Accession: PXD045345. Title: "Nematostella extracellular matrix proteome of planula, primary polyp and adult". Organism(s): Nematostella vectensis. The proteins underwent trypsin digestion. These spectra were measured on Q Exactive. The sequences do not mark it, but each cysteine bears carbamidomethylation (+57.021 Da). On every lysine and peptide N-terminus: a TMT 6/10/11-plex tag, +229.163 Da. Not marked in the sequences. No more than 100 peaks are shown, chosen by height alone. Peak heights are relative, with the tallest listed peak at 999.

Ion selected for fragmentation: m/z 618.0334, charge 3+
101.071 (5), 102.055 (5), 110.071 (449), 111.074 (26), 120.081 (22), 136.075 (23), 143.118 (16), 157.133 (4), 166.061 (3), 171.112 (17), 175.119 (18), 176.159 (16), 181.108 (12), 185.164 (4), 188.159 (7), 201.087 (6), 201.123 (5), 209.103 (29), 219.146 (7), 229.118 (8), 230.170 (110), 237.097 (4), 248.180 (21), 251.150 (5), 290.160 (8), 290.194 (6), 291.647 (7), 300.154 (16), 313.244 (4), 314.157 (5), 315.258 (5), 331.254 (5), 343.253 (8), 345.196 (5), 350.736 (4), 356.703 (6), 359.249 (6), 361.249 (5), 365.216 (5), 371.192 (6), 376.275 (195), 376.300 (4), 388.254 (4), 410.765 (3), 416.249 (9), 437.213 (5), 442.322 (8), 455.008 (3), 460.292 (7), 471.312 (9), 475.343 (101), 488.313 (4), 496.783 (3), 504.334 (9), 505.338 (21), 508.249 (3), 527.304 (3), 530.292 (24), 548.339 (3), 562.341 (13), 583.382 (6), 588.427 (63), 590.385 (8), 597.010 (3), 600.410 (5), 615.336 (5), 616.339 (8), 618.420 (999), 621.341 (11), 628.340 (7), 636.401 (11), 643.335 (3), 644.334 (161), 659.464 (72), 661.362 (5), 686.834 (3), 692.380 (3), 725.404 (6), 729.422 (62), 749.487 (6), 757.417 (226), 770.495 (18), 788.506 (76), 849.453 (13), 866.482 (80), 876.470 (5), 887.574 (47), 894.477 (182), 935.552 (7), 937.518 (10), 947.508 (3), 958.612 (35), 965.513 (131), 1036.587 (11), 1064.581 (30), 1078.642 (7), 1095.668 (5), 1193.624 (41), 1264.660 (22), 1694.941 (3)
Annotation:
y1+ +K: 376.275
y2+ +V: 475.343
y3+ +L: 588.427
y4+ +A: 659.464
y5+ +E: 788.506
y6+ +V: 887.574
y7+ +A: 958.612
y8+ +H: 1095.668
y8++: 548.339
b1+ +W: 416.249
b2+ +N: 530.292
b3+ +N: 644.334
b4+ +L: 757.417
b5+ +H: 894.477
b6+ +A: 965.513
b7+ +V: 1064.581
b8+ +E: 1193.624
b9+ +A: 1264.660
y1-NH3+: 359.249
y5-H2O+: 770.495
y8-NH3+: 1078.642
b5-H2O+: 876.470
b6-H2O+: 947.508
a1+: 388.254
a3+: 616.339
a4+: 729.422
a5+: 866.482
a6+: 937.518
a7+: 1036.587
int. AV-CO: 143.118
int. AV: 171.112
int. HA-CO: 181.108
int. EA: 201.087
int. VE-CO: 201.123
int. HA: 209.103
int. VE: 229.118
int. LH: 251.150
int. AVE: 300.154
int. AVEA: 371.192
int. HAVE: 437.213
imm E: 102.055
imm H: 110.071
whole tag: 230.170
imm H isotope: 111.074
Sequence: WNNLHAVEALVK
Confidence: 0.99
Other candidates: none
Mods: only the fixed ones | Error: +0.6 ppm | Matched intensity: 63% | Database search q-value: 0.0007 | Residues whose order the peaks leave open: none